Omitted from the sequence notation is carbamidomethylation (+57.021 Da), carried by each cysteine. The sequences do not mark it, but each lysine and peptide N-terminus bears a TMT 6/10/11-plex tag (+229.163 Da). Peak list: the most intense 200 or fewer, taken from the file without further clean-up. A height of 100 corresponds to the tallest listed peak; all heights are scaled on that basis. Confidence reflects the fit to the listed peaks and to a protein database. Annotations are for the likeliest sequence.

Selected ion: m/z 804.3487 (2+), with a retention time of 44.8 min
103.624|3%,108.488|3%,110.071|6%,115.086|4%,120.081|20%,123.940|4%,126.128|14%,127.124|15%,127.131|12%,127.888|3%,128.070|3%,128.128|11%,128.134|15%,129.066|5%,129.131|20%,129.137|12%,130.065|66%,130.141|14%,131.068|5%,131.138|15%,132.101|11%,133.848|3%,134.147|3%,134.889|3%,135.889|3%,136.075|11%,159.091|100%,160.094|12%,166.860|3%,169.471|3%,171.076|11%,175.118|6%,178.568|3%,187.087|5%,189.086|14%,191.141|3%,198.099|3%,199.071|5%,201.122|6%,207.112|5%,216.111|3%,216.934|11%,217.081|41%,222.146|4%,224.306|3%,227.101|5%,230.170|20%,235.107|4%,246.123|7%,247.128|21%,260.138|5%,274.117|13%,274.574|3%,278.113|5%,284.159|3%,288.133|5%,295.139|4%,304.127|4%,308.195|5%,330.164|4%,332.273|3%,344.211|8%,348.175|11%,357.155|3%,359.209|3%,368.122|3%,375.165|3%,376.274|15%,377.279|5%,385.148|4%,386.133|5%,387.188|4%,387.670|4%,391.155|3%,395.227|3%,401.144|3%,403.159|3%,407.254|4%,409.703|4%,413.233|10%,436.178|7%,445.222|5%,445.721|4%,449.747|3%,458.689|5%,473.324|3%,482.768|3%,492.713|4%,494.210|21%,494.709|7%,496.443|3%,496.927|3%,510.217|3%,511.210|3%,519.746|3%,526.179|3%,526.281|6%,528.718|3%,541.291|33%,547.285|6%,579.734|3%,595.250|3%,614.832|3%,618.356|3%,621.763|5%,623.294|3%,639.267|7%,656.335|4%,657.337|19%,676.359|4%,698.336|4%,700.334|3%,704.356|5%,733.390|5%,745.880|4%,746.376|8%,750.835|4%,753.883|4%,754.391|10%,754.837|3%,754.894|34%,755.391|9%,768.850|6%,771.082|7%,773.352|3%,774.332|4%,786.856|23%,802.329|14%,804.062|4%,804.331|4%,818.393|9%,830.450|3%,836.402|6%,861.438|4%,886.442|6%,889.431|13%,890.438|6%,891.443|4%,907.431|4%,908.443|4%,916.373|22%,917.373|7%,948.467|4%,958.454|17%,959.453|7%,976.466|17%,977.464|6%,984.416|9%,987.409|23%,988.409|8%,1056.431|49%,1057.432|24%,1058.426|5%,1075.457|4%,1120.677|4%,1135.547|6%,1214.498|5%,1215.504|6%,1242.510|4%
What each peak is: 132.101 [y1 +L]; 247.128 [y2 +D]; 348.175 [y3 +T]; 344.211 [b1 +N]; 511.210 [b2 +S(+79.97)]; 639.267 [b3 +Q]; 802.329 [b4 +Y]; 916.373 [b5 +N]; 987.409 [b6 +A]; 330.164 [y3-H2O]; 413.233 [b2-H3PO4]; 541.291 [b3-H3PO4]; 704.356 [b4-H3PO4]; 818.393 [b5-H3PO4]; 889.431 [b6-H3PO4]; 976.466 [b7-H3PO4]; 1056.431 [b7-H2O]; 1242.510 [b8-H2O]; 774.332 [a4]; 357.155 [int SWT-H2O]; 375.165 [int SWT]; 385.148 [int WTD-H2O]; 403.159 [int WTD]; 436.178 [int YNAS]; 136.075 [Y immonium]; 159.091 [W immonium]; 230.170 [cleaved tag]; 126.128 [reporter]; 127.124 [reporter]; 127.131 [reporter]; 128.128 [reporter]; 128.134 [reporter]; 129.131 [reporter]; 129.137 [reporter]; 130.141 [reporter]; 131.138 [reporter]; 160.094 [W immonium 13C]; 890.438 [b6-H3PO4 13C]; 891.443 [b6-H3PO4 13C2]; 917.373 [b5 13C]; 977.464 [b7-H3PO4 13C]; 988.409 [b6 13C]; 1057.432 [b7-H2O 13C]; 1058.426 [b7-H2O 13C2]
Sequence: NS(+79.97)QYNASWTDL, probability 99%
Error: -2.4 ppm
Explained intensity: 46%
Bond coverage: 9 of 10
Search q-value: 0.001
From protein: Ephexin-1 isoform X1 (ngef, E7FDB4)
Location: 708-718
Precursor neutral mass: 1606.683 Da

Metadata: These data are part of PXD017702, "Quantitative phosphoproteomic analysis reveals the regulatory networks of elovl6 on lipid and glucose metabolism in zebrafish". The sample originates from Danio rerio. Sample conditions: material: liver; extract: IMAC phosphopeptide enrichment; tmt mix: wild type and elovl6 knockout livers. The digesting enzyme was trypsin. Mass spectrometer Q Exactive Plus, fragmentation HCD.